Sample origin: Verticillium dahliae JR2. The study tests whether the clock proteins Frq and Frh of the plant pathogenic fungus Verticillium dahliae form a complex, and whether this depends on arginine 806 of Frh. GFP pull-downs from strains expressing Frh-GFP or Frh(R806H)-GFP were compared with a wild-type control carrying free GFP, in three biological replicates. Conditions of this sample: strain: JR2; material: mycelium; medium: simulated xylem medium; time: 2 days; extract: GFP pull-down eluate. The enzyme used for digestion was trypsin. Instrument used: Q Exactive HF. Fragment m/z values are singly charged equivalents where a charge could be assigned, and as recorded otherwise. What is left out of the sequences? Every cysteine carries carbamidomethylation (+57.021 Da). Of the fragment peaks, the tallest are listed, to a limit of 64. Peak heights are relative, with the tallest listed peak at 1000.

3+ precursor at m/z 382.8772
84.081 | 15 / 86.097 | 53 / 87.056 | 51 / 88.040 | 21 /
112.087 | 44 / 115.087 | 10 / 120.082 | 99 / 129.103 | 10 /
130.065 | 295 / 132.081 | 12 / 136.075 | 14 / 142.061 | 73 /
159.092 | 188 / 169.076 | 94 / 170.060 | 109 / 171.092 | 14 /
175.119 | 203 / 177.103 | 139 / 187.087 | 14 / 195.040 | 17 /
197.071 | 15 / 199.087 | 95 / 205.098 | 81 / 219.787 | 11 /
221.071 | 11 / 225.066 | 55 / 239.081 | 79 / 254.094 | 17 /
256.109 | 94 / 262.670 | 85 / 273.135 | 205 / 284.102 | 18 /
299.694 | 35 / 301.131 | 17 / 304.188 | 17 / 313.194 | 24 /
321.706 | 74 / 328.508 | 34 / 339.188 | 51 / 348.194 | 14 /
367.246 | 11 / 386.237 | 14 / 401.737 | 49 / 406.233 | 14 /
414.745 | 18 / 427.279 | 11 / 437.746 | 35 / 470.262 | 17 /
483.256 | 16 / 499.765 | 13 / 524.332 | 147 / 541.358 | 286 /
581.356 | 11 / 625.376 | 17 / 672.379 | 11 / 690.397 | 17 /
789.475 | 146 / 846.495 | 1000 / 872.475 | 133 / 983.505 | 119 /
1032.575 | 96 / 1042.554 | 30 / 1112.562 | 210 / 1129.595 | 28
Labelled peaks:
| m/z | ion |
|---|---|
| 175.119 | y1 +R |
| 541.358 | y4 +PLR |
| 321.706 | y5 2+ +T |
| 789.475 | y6 +F |
| 846.495 | y7 +G |
| 1032.575 | y8 +W |
| 301.131 | b2 +NW |
| 427.279 | y3-NH3 |
| 524.332 | y4-NH3 |
| 262.670 | y4-NH3 2+ |
| 625.376 | y5-NH3 |
| 313.194 | y5-NH3 2+ |
| 386.237 | y6-H2O 2+ |
| 414.745 | y7-H2O 2+ |
| 284.102 | b2-NH3 |
| 87.056 | a1 |
| 273.135 | a2 |
| 177.103 | GF-CO internal |
| 205.098 | GF internal |
| 367.246 | PLR internal |
| 86.097 | imm(L/I) |
| 112.087 | imm(R-NH3) |
| 120.082 | imm(F) |
| 159.092 | imm(W) |
Candidate: NWGFTPLRR (prob. 0.99)
Elemental formula: C53H79N17O12; Calculated mass: 1145.6094 Da; Precursor error: +0.3 ppm; Cleavages seen: 6 of 8; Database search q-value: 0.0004; Protein match: Uncharacterized protein (BJF96_g7221, A0A2J8BXG0); Position in protein: 170-178; Measured neutral mass: 1145.610 Da